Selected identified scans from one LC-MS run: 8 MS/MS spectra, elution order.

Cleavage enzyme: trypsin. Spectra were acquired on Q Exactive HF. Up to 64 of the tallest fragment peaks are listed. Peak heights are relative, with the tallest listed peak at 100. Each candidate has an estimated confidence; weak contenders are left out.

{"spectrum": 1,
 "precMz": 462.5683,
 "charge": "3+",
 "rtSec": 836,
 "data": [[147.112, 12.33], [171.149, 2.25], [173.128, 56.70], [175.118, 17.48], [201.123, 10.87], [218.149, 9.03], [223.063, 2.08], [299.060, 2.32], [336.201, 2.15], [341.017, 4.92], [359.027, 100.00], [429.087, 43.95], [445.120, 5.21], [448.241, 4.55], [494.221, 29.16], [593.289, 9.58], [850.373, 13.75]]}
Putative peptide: TVVVHSEADTEAK
Assignment confidence: near certain
Lower-ranked matches: none
Fragment assignments: 147.112: y1 | 173.128: a2 | 201.123: b2 | 218.149: y2 | 336.201: int VVH | 448.241: y4 | 494.221: y9^2 | 593.289: y11^2 | 850.373: y8

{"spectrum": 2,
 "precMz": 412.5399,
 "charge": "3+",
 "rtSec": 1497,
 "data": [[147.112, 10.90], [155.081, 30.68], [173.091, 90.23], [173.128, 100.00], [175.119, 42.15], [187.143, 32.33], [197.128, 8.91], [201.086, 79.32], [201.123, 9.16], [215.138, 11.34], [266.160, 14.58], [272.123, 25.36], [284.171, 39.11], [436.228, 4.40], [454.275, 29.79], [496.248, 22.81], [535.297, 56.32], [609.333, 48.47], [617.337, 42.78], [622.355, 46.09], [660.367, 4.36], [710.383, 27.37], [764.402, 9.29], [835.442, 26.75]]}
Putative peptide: AEAEAFYAVHK
Assignment confidence: near certain
Lower-ranked matches: none
Fragment assignments: 147.112: y1 | 173.091: a2 | 201.086: b2 | 266.160: y2-H2O | 272.123: b3 | 284.171: y2 | 454.275: y4 | 617.337: y5 | 764.402: y6 | 835.442: y7

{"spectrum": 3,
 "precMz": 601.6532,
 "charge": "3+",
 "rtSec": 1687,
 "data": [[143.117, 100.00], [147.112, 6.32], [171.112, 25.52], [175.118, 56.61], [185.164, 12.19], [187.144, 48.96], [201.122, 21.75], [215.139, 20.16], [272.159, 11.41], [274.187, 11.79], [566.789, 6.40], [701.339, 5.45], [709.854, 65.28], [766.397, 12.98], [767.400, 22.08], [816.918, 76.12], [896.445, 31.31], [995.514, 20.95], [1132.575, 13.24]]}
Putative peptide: GITINTAHVEYETAKR
Assignment confidence: near certain
Lower-ranked matches: none
Fragment assignments: 143.117: a2 | 171.112: b2 | 175.118: y1 | 187.144: int IT-CO | 215.139: int IT | 272.159: b3 | 566.789: y9^2 | 701.339: y12-NH3^2 | 709.854: y12^2 | 766.397: y13^2 | 767.400: y6 | 816.918: y14^2 | 896.445: y7 | 995.514: y8 | 1132.575: y9

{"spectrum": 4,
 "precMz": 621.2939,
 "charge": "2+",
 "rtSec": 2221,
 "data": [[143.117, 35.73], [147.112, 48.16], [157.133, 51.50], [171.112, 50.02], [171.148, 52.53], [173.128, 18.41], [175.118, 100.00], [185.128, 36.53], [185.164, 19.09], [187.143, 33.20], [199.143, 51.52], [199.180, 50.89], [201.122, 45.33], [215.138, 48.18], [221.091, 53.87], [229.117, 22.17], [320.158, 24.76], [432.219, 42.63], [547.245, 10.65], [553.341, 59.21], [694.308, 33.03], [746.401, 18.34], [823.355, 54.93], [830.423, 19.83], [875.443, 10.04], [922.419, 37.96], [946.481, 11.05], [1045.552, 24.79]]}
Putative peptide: YGVVEFDEAGR
Assignment confidence: near certain
Lower-ranked matches: none
Fragment assignments: 175.118: y1 | 221.091: b2 | 320.158: b3 | 432.219: y4 | 547.245: y5 | 694.308: y6 | 823.355: y7 | 922.419: y8

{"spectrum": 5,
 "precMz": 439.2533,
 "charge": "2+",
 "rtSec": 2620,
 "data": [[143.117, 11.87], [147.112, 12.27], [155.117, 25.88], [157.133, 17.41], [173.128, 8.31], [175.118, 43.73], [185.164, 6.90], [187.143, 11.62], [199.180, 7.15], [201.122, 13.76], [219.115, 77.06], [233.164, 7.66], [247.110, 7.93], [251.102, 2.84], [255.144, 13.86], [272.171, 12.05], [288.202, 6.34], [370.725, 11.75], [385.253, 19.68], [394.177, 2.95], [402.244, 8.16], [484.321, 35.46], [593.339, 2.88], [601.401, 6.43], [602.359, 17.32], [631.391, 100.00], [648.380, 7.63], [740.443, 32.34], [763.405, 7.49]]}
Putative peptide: M[+15.9949]VFVLPR
Assignment confidence: near certain
Lower-ranked matches: none
Fragment assignments: 175.118: y1 | 219.115: a2 | 247.110: b2 | 255.144: y2-NH3 | 272.171: y2 | 385.253: y3 | 394.177: b3 | 484.321: y4 | 631.391: y5

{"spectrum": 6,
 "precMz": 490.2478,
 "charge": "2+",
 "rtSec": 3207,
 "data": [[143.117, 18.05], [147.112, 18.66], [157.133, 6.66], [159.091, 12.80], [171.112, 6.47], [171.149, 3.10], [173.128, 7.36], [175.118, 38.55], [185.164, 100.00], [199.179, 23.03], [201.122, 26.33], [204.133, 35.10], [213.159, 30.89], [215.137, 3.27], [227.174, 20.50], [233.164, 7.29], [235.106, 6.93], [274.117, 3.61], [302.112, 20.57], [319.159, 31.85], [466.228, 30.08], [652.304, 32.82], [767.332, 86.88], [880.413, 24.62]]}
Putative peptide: VLDWFDGK
Assignment confidence: near certain
Lower-ranked matches: none
Fragment assignments: 147.112: y1 | 159.091: W immonium | 185.164: a2 | 204.133: y2 | 213.159: b2 | 274.117: int DW-CO | 302.112: int DW | 319.159: y3 | 466.228: y4 | 652.304: y5 | 767.332: y6 | 880.413: y7

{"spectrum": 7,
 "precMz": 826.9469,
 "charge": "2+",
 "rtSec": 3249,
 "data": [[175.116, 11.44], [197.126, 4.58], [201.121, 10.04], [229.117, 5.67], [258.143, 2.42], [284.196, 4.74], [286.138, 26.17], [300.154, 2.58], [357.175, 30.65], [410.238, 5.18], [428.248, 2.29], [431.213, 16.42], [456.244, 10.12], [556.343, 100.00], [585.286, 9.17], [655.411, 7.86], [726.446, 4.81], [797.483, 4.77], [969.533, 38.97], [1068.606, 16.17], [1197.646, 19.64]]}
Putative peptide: GDLAVEVGDAAVPALQK
Assignment confidence: near certain
Lower-ranked matches: none
Fragment assignments: 197.126: int VP | 201.121: int DL-CO | 229.117: int DL | 258.143: a3 | 284.196: int LAV | 286.138: b3 | 300.154: int DLA | 357.175: b4 | 410.238: int PALQ | 428.248: a5 | 456.244: b5 | 556.343: y5 | 585.286: b6 | 655.411: y6 | 726.446: y7 | 797.483: y8 | 969.533: y10 | 1068.606: y11 | 1197.646: y12

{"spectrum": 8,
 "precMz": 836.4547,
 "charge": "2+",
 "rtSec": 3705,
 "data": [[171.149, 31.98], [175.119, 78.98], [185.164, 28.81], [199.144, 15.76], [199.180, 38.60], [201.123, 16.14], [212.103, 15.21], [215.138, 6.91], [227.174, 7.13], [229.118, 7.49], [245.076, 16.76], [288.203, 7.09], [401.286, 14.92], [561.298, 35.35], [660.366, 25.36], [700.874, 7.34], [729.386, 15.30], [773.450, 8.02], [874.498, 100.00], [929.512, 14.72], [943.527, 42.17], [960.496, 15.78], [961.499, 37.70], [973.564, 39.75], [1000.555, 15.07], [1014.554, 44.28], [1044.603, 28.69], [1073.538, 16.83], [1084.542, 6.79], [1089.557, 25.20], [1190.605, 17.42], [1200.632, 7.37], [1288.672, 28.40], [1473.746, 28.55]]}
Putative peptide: VVGQDEAVTLVSDAIR
Assignment confidence: very likely
Lower-ranked matches: none
Fragment assignments: 171.149: a2 | 175.119: y1 | 199.144: b2 | 201.123: int VT | 215.138: int TL | 245.076: int DE | 288.203: y2 | 561.298: y5 | 660.366: y6 | 773.450: y7 | 874.498: y8 | 973.564: y9 | 1044.603: y10 | 1288.672: y12 | 1473.746: y14